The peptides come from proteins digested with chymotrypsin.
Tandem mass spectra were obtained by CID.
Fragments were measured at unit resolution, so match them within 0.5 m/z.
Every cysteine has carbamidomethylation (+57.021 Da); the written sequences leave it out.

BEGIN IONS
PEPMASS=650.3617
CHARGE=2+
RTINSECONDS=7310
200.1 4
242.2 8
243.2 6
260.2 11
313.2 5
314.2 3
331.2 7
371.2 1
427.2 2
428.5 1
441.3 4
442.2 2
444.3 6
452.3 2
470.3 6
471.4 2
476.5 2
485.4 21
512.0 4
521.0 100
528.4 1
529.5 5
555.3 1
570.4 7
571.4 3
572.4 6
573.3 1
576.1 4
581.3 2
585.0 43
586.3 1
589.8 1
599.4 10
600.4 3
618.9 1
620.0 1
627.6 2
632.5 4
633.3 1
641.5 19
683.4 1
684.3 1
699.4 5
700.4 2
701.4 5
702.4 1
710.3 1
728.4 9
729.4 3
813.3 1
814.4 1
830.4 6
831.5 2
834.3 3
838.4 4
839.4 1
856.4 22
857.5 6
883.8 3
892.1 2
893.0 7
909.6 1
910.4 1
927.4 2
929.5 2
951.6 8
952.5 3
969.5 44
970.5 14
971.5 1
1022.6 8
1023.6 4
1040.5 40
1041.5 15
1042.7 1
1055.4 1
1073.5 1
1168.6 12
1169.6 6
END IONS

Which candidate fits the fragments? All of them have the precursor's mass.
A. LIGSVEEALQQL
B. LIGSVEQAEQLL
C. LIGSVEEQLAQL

LIGSVEEQLAQL, listed as C. Number of matched b and y ions: 12 for A, 11 for B and 16 for C.

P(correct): 0.99
Identified fragments: 969.5 = b9+, 1040.5 = b10+, 856.4 = b8+, 641.5 = prec-H2O++, 1041.5 = b10+ isotope, 970.5 = b9+ isotope, 1168.6 = b11+, 260.2 = y2+, 599.4 = b6+, 728.4 = b7+, 242.2 = y2-H2O+, 951.6 = b9-H2O+, 1022.6 = b10-H2O+, 331.2 = y3+, 470.3 = b5+, 857.5 = b8+ isotope, 830.4 = y7+, 444.3 = y4+, 572.4 = y5+, 701.4 = y6+, 313.2 = y3-H2O+, 838.4 = b8-H2O+, 729.4 = b7+ isotope, 600.4 = b6+ isotope, 452.3 = b5-H2O+, 581.3 = b6-H2O+, 471.4 = b5+ isotope, 831.5 = y7+ isotope, 573.3 = y5+ isotope, 702.4 = y6+ isotope